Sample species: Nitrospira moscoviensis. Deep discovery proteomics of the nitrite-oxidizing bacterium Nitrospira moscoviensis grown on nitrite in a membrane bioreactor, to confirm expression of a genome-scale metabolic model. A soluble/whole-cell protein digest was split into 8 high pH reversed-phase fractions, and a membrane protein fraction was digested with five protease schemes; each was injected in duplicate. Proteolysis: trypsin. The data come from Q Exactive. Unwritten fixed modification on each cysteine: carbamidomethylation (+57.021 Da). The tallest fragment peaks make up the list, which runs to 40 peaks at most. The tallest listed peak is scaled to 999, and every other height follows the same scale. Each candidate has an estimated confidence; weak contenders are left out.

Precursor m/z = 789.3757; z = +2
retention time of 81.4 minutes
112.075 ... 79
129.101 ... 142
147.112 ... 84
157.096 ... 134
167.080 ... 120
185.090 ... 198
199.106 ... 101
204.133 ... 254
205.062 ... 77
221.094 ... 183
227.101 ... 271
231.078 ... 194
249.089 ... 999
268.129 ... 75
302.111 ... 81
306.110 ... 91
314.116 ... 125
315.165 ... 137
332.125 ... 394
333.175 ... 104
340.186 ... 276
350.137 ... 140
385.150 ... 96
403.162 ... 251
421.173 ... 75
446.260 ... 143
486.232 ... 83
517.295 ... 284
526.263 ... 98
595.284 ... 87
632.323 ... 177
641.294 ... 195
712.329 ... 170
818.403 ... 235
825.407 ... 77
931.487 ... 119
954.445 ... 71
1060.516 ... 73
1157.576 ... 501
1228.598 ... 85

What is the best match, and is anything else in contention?
1. M[Oxidation]TTAPEIWDALEGK (99%)

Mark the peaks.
{"b2": 249.089, "y10": 1157.576, "b3-H2O": 332.125, "y5": 517.295, "internal PEI": 340.186, "internal PE": 227.101, "y2": 204.133, "b4-H2O": 403.162, "y7": 818.403, "b2-CH4SO": 185.090, "internal PEIWD": 641.294, "b2-H2O": 231.078, "a2": 221.094, "y6": 632.323, "internal PEIWDA": 712.329, "y4": 446.260, "y1-H2O": 129.101, "b3": 350.137, "y3-H2O": 315.165, "y8": 931.487, "y3": 333.175, "internal PE-CO": 199.106, "internal PEIW": 526.263, "y11": 1228.598, "y1": 147.112, "internal IWDA": 486.232, "internal WD": 302.111, "b4": 421.173, "y9": 1060.516}